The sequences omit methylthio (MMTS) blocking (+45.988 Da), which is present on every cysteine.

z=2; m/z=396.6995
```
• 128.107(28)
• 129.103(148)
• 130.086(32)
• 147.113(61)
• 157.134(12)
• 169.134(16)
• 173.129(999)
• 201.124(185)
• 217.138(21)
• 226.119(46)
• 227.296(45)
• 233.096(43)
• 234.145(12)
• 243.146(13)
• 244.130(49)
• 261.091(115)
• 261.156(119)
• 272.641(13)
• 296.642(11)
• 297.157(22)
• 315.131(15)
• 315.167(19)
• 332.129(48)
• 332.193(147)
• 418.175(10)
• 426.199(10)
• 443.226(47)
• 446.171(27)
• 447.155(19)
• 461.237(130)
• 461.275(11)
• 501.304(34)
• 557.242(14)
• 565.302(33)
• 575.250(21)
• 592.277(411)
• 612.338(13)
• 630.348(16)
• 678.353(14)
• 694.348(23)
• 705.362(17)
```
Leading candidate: SLMEANK
Estimated confidence: very high
Calculated mass: 791.3847 Da
Error: -0.4 ppm
Explained intensity: 87%
Neutral mass: 791.384 Da
Ions assigned:
m/z 173.13: a2
m/z 592.28: y5
m/z 201.12: b2
m/z 129.10: y1-H2O
m/z 332.19: y3
m/z 461.24: y4
m/z 261.16: y2
m/z 261.09: int. ME
m/z 147.11: y1
m/z 244.13: y2-NH3
m/z 332.13: int. MEA
m/z 443.23: y4-H2O
m/z 233.10: int. ME-CO
m/z 130.09: y1-NH3
m/z 446.17: int. MEAN
m/z 575.25: y5-NH3
m/z 315.17: y3-NH3
m/z 705.36: y6
m/z 315.13: int. EAN
m/z 243.15: y2-H2O
m/z 296.64: y5^2+

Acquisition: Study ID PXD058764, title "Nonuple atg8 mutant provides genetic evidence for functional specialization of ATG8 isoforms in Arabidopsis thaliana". The biological material was derived from Arabidopsis thaliana. Conditions of this sample: strain: Col-0; material: seedlings, 7-day-old; extract: streptavidin pull-down of biotinylated proteins, on-bead trypsin digest. Protein cleavage by trypsin. Run on Orbitrap Exploris 480, fragmented with HCD.